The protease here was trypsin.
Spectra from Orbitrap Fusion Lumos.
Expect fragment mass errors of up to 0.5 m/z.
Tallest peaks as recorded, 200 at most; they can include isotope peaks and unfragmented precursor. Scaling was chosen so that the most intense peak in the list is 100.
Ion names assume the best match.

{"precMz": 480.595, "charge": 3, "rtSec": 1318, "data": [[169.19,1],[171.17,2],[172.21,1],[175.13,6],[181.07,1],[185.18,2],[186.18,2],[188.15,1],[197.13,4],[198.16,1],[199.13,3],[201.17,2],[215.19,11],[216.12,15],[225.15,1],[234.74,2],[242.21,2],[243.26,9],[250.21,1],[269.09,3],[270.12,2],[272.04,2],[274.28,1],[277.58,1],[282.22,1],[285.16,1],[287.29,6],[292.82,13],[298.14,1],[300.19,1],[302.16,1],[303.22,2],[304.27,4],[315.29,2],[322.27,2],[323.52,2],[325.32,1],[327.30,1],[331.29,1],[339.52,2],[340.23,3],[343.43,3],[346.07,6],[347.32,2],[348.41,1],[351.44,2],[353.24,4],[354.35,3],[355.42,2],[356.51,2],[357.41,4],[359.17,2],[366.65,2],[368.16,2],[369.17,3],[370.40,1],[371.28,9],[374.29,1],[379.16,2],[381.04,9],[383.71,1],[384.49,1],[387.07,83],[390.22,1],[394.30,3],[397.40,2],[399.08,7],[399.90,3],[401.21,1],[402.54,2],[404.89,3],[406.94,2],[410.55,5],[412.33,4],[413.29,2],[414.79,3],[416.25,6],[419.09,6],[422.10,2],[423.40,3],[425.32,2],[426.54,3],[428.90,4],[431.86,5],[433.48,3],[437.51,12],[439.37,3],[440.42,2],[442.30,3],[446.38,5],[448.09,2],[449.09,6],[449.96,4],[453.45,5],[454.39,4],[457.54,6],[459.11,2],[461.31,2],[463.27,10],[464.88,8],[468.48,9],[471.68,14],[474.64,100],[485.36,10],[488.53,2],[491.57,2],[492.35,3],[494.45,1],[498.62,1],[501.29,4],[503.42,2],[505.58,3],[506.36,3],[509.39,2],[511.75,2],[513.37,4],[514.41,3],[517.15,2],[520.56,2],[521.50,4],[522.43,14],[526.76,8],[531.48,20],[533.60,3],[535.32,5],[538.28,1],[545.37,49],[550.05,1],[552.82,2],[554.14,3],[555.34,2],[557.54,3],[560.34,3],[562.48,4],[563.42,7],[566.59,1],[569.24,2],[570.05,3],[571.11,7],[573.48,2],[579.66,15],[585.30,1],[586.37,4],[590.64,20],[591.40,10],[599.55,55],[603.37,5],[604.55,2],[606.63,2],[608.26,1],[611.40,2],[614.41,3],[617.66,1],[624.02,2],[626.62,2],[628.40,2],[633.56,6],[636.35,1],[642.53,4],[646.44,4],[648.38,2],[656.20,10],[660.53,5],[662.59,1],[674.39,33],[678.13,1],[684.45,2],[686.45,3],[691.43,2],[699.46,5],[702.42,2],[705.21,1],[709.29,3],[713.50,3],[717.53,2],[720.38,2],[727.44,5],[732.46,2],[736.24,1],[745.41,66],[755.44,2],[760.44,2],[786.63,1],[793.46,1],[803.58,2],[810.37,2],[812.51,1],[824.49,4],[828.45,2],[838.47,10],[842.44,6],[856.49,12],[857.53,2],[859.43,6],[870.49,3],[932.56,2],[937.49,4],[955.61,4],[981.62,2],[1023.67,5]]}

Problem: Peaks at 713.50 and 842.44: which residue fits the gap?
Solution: Peak-to-peak difference 128.94; matches glutamate (E), residue mass 129.04.

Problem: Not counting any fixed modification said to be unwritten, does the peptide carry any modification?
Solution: No.

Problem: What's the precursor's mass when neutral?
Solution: 1438.763 Da, from (m/z − 1.00728) × 3.

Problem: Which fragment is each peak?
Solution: 175.13 is y1, 485.36 is y4, 292.82 is y5 2+, 713.50 is y6, 842.44 is y7, 381.04 is y10 3+, 599.55 is y11 2+, 656.20 is y12 2+, 243.26 is b2, 371.28 is b4, 442.30 is b5, 727.44 is b7, 856.49 is b8, 955.61 is b9, 468.48 is y4-NH3, 590.64 is y11-H2O 2+, 838.47 is b8-H2O, 215.19 is a2, 474.64 is precursor-H2O 3+, 857.53 is b8 13C

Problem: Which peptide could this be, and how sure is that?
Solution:
- EIGAAREEVPGRR: 99%

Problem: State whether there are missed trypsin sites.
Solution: Missed cleavages: 2; C-terminal to R6 and R12.

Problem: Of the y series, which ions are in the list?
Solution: y1, y4, y5, y6, y7, y10, y11 and y12.

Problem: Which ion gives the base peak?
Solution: m/z 474.64 is due to precursor-H2O 3+, that is, the whole peptide after loss of water.

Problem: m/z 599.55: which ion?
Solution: The peak at m/z 599.55 comes from y11 2+, that is, the last 11 residues (GAAREEVPGRR), charge 2+.